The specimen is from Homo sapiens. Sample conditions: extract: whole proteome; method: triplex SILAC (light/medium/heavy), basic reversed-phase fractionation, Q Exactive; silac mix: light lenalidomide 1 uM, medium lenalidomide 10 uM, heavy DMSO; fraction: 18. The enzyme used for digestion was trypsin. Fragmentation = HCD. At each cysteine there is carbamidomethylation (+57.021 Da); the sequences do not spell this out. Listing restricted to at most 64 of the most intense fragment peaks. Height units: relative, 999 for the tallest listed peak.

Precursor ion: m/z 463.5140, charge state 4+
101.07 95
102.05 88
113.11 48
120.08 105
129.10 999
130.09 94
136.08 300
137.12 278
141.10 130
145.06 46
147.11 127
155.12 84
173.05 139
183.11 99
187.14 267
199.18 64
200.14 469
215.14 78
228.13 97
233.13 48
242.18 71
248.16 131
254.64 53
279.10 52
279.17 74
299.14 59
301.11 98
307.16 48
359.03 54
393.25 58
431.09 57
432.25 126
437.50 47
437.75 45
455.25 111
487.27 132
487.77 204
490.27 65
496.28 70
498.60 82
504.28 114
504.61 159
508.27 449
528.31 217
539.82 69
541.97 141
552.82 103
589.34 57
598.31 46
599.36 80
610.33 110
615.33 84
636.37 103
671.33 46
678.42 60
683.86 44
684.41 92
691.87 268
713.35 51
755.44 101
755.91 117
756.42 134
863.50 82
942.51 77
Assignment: NLIKYDLQNLKPYTK
ID confidence: 0.99
Lower-ranked matches: none
Mods: none; Chemical formula: C86H139N21O24; Calculated mass: 1850.0302 Da; Cleavages seen: 11 of 14
Annotated peaks: 101.07 (imm Q), 129.10 (y1-H2O), 130.09 (y1-NH3), 136.08 (imm Y), 147.11 (y1), 200.14 (a2), 228.13 (b2), 242.18 (internal IK), 248.16 (y2), 254.64 (y4 2+), 279.10 (internal YD), 432.25 (y7 2+), 487.27 (y8-H2O 2+), 487.77 (y8-NH3 2+), 490.27 (y4-H2O), 496.28 (y8 2+), 504.28 (y12 3+), 504.61 (y12 3+ M+1), 508.27 (y4), 541.97 (y13 3+), 552.82 (y9 2+), 610.33 (y10 2+), 636.37 (y5), 691.87 (y11 2+), 755.91 (y12 2+), 756.42 (y12 2+ M+1), 863.50 (y7)